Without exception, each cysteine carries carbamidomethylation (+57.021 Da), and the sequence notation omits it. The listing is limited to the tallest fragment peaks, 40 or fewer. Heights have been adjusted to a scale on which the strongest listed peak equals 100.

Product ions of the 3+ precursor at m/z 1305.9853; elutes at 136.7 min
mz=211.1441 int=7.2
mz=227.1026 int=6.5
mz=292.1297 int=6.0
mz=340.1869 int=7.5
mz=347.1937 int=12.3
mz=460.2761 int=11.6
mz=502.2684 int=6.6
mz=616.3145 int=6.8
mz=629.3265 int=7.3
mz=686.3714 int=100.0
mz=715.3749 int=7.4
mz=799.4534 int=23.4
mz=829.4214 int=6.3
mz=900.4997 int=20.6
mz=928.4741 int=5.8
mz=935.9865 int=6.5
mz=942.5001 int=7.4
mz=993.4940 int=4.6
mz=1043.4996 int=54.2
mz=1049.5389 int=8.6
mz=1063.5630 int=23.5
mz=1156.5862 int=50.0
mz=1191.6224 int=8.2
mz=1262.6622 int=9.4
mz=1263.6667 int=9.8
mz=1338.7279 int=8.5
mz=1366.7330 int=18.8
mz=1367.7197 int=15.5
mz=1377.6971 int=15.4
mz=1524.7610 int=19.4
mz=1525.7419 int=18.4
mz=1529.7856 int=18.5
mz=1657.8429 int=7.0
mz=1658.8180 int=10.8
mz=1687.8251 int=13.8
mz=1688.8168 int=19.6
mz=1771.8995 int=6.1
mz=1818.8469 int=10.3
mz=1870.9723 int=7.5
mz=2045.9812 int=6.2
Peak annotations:
- y6, 686.3714
- b9, 1043.4996
- b10, 1156.5862
- y9, 1063.5630
- y7, 799.4534
- y8, 900.4997
- y14 iso1, 1688.8168
- y13, 1524.7610
- b12, 1366.7330
- b13, 1529.7856
- y12, 1377.6971
- y14, 1687.8251
- y3, 347.1937
- y4, 460.2761
- y15, 1818.8469
- y11 iso1, 1263.6667
- y11, 1262.6622
- b18++, 1049.5389
- a12, 1338.7279
- y10, 1191.6224
- internal LPE, 340.1869
- b16, 1870.9723
- internal PLYQNV, 715.3749
- b5, 629.3265
- internal LP, 211.1441
- b14, 1657.8429
- internal PLYQ, 502.2684
- internal PE, 227.1026
- b16++, 935.9865
- b14++, 829.4214
- y17, 2045.9812
- b15, 1771.8995
- internal YQ, 292.1297
- b8, 928.4741
Match: ITREELGEDLPLYQNVNLMYFDAQYTLPELAEK
P(correct): 99%
Modified residues: none | Calculated mass: 3914.9288 Da | Mass error: +1.3 ppm | Explained intensity: 90% | Bond coverage: 21 of 32 | From protein: Metallo-beta-lactamase superfamily protein (Bd3353, Q6MI25) | Protein's organism: Bdellovibrio bacteriovorus | Measured neutral mass: 3914.934 Da | Order not fixed by the main ion series: I1-E5, L6-E8, P11-L12, N17-L18, P28-E29, A31-K33

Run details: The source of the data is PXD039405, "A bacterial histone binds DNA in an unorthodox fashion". Sample conditions: organism: Bdellovibrio bacteriovorus; material: cells; extract: whole cell extract; method: Q Exactive, HCD, 120 min gradient. Protease for the digest: trypsin. The fragmentation method was HCD.